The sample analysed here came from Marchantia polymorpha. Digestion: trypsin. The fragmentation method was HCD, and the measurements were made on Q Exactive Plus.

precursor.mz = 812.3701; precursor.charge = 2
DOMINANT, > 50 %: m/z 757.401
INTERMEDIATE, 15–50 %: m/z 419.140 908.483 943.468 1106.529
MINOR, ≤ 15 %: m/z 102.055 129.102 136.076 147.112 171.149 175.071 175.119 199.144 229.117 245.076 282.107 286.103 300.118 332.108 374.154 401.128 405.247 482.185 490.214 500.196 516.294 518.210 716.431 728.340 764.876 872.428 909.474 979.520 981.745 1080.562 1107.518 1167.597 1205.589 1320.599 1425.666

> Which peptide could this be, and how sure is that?
SSEDVYADPGSPMLR
Assignment confidence: very strong

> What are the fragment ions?
175.12 y1+; 516.29 y4+; 757.40 y7+; 872.43 y8+; 943.47 y9+; 1106.53 y10+; 1205.59 y11+; 175.07 b2+; 419.14 b4+; 518.21 b5+; 286.10 b3-H2O+; 401.13 b4-H2O+; 500.20 b5-H2O+; 490.21 a5+; 245.08 int(ED); 332.11 int(SED); 102.06 imm E; 136.08 imm Y